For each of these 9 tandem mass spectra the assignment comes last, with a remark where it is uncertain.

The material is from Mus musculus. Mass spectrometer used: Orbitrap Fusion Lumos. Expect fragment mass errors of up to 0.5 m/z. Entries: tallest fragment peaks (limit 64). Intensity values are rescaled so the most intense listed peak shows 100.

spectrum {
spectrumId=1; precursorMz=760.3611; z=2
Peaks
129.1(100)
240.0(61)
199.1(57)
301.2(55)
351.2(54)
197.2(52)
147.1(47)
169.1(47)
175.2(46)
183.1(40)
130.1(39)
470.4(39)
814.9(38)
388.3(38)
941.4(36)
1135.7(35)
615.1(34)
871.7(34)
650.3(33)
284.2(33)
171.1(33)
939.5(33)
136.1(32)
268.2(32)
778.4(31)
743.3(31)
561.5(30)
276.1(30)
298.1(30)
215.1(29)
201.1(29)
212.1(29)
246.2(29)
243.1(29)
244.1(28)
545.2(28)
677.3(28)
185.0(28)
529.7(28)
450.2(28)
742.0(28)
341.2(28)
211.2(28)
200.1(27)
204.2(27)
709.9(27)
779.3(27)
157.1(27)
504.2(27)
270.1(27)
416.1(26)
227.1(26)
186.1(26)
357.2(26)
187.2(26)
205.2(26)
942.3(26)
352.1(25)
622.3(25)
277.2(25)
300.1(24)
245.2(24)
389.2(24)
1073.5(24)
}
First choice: LLGM(+15.99)FYTSSDSPGK isolated at M+1 - 99%
Annotation:
m/z 129.1: y1-18
m/z 199.1: a2
m/z 301.2: y3
m/z 147.1: y1
m/z 388.3: y4
m/z 941.4: y9
m/z 284.2: b3
m/z 136.1: immonium Y
m/z 778.4: y8
m/z 545.2: y10^2
m/z 677.3: y7
m/z 204.2: y2
m/z 227.1: b2
m/z 942.3: y9+i

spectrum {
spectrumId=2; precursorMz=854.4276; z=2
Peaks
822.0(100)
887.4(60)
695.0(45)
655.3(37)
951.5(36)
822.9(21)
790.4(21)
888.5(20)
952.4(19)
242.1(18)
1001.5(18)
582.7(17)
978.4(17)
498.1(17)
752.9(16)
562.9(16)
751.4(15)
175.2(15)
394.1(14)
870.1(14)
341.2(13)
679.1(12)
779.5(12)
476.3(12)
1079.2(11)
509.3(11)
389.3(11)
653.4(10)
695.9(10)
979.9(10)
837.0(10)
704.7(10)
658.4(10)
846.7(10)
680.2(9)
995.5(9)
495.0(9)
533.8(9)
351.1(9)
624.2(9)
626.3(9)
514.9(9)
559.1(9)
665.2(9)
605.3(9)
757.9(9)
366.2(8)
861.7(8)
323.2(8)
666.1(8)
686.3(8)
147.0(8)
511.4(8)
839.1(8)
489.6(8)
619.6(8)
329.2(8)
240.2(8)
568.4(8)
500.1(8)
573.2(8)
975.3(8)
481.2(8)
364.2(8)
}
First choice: no confident match

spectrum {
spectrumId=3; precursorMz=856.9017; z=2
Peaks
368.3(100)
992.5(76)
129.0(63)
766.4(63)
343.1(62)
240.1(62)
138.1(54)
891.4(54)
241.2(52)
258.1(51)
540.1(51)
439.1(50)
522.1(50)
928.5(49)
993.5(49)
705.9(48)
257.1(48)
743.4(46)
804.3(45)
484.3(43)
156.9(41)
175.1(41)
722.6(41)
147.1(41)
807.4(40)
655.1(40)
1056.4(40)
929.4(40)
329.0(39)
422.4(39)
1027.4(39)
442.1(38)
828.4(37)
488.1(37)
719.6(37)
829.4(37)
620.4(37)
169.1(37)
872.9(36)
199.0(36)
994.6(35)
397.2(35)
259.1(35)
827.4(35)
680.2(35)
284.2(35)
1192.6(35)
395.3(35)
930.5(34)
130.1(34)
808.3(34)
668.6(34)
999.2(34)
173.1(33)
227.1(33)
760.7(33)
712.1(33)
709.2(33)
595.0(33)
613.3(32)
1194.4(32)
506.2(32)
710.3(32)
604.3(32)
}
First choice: no peptide assigned

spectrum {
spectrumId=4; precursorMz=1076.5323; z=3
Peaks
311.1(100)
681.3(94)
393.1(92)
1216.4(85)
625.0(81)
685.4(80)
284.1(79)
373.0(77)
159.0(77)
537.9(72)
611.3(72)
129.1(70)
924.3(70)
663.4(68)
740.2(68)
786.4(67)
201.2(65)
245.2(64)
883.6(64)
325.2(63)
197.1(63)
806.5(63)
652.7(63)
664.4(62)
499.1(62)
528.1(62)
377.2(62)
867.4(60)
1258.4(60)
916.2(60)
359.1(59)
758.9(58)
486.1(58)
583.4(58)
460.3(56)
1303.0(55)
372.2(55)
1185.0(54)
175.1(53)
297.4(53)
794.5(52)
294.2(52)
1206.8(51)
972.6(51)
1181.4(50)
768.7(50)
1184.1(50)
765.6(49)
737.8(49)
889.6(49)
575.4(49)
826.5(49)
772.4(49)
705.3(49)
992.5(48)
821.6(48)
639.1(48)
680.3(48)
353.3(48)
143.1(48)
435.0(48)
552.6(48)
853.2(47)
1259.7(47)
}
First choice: no reliable match

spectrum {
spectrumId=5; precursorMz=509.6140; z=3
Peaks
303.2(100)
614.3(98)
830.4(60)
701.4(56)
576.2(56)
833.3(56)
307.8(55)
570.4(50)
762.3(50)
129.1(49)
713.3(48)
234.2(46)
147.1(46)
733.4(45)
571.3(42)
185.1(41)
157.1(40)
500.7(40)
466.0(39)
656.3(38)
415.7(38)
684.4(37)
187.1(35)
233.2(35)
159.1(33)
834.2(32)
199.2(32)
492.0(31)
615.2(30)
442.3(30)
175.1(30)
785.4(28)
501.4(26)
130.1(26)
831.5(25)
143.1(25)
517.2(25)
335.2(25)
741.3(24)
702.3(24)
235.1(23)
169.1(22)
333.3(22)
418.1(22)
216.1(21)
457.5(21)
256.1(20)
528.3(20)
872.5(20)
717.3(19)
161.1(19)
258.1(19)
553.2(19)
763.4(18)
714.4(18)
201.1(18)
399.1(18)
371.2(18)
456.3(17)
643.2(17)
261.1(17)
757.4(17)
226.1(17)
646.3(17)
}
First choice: KGK(+42.01)TAQGLSPVDQR - 95%
Annotation:
m/z 303.2: y2
m/z 614.3: y5
m/z 701.4: y6
m/z 307.8: y5^2
m/z 713.3: b7
m/z 157.1: y1-18
m/z 500.7: y9^2
m/z 656.3: b6
m/z 615.2: y5+i
m/z 175.1: y1
m/z 517.2: y4
m/z 702.3: y6+i
m/z 169.1: b2-17
m/z 418.1: y3
m/z 457.5: b9^2
m/z 528.3: b5
m/z 714.4: b7+i

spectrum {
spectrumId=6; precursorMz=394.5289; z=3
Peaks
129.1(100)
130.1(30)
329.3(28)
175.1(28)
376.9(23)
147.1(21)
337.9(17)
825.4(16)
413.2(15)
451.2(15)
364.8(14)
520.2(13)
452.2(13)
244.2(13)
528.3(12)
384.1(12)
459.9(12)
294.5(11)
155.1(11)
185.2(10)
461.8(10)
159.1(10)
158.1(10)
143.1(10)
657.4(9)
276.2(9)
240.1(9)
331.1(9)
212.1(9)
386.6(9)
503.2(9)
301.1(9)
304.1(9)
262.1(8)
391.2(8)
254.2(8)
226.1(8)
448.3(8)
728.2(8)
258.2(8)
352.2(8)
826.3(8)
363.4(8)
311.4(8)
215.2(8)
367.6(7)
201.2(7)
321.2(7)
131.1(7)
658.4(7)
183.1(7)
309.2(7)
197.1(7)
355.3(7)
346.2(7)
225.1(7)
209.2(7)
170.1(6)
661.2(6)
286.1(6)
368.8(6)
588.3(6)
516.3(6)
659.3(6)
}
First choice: unassigned

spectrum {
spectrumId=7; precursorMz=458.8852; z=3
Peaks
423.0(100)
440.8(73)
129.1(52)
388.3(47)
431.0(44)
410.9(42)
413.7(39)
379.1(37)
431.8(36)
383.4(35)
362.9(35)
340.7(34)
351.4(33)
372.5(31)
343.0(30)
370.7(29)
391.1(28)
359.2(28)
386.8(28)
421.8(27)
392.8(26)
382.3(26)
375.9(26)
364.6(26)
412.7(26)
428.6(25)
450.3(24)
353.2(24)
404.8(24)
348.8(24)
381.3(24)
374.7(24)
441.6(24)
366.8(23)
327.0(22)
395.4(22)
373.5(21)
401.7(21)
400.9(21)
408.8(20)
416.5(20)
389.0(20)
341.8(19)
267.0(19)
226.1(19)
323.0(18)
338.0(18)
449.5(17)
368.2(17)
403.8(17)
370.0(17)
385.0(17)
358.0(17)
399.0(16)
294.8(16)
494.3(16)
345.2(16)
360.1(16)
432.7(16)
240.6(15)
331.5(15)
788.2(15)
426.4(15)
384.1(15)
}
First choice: unassigned

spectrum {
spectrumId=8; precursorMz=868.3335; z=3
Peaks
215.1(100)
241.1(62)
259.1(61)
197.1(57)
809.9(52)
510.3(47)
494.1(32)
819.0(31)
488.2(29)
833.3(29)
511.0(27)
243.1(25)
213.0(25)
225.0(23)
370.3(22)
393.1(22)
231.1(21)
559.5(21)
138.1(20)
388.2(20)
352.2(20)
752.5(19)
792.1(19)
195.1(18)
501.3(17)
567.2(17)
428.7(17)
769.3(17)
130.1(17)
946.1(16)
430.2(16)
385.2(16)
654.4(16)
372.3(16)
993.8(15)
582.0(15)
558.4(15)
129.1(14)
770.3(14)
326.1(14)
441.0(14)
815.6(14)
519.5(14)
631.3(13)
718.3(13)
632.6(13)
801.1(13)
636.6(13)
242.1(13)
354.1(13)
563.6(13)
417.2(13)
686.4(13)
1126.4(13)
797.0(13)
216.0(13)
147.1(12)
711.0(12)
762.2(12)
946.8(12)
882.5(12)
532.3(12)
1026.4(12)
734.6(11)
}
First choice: no reliable match

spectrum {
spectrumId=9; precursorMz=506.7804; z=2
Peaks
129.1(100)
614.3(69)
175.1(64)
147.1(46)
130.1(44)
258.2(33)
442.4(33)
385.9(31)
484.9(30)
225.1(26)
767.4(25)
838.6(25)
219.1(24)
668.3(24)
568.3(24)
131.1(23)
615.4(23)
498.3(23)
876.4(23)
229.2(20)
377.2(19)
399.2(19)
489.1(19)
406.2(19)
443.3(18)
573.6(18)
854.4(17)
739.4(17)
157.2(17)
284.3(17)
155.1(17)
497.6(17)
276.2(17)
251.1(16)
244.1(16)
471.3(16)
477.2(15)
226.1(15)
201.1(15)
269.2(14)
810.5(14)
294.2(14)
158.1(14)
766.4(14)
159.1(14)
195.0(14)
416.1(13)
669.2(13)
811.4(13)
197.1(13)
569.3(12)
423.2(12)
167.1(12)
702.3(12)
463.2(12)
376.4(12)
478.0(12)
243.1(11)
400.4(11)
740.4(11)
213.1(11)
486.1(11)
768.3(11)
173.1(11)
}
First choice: no peptide assigned